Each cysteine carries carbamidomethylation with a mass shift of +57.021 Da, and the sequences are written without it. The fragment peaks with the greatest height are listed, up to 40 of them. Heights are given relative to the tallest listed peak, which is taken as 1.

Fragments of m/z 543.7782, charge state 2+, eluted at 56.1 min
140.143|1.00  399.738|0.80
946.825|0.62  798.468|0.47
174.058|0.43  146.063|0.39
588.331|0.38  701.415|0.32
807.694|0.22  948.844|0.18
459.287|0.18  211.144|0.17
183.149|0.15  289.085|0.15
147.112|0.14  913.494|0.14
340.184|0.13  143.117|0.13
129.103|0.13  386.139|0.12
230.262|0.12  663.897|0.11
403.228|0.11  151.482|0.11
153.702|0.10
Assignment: (ac)-MDPLEALQK (very strong)
Modified residues: acetylation on the N-terminus | Elemental formula: C47H79N11O16S | Monoisotopic mass: 1085.5427 Da | Share of listed intensity explained: 60% | Bonds covered: 6 of 8 | From protein: Cell division cycle protein 73 (cdc-73, Q9N5U5) | Residues the ladder does not order: A6-Q8
Interpreted peaks: y1 at 147.112, y4 at 459.287, y5 at 588.331, y6 at 701.415, y7 at 798.468, y7++ at 399.738, y8 at 913.494, b1 at 174.058, b2 at 289.085, b3 at 386.139, y1-H2O at 129.103, a1 at 146.063, int. PL-CO at 183.149, int. PL at 211.144, int. PLE at 340.184

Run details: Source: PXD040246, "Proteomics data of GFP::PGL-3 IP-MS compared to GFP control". Taxonomy: Caenorhabditis elegans. Conditions of this sample: material: embryos; treatment: heat stress (26 °C); extract: GFP-Trap immunoprecipitation. The proteins underwent trypsin digestion. The instrument in this experiment was Orbitrap Exploris 480; ions were fragmented by HCD.